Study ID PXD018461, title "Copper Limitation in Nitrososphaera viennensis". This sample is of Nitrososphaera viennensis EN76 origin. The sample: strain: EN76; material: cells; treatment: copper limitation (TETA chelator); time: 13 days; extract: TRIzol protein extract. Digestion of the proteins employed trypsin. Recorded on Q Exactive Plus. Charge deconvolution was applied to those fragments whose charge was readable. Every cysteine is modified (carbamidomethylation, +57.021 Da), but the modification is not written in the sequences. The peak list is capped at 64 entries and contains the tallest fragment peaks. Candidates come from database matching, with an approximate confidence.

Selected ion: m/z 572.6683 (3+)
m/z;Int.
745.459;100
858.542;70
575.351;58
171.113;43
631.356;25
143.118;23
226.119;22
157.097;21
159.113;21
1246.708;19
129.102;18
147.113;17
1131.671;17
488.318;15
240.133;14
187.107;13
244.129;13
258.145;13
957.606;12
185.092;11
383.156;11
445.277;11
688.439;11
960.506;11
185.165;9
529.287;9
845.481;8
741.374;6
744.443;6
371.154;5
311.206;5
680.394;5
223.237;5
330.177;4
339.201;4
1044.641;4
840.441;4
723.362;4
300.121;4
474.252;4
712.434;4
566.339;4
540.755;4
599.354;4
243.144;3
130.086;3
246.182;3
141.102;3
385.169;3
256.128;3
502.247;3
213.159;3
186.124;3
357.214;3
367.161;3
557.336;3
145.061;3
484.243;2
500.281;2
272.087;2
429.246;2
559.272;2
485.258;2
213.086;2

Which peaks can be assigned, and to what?
y1 +K at 147.11, y2 +V at 246.18, y5 +GGK at 488.32, y6 +S at 575.35, y7 +I at 688.44, y8 +G at 745.46, y9 +I at 858.54, y10 +V at 957.61, y11 +S at 1044.64, y12 +S at 1131.67, y12(2+) at 566.34, y13 +D at 1246.71, y14(2+) +L at 680.39, b2 +IG at 171.11, b3 +S at 258.15, b4 +V at 357.21, y1-H2O at 129.10, y1-NH3 at 130.09, y6-H2O at 557.34, b3-H2O at 240.13, b4-H2O at 339.20, b8-H2O at 741.37, b9-H2O at 840.44, a2 at 143.12, internal GS at 145.06, internal SV-CO at 159.11, internal VL-CO at 185.17, internal GK at 186.12, internal SV at 187.11, internal VL at 213.16, internal GSV-H2O at 226.12, internal GGK at 243.14, internal GSV at 244.13, internal SGGK at 330.18

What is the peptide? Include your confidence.
IGSVLDSSVIGISGGKVK
Match probability: 0.99
Not ruled out: none close

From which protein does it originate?
Small ribosomal subunit protein eS6 (rps6e, A0A060HTL8), residues 33 to 50.

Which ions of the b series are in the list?
b2, b3 and b4.

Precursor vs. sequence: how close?
The expected m/z is 572.6682, making the error +0.1 ppm.

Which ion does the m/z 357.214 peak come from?
Peak at m/z 357.214, assigned b4: the first 4 residues (IGSV), charge 1+.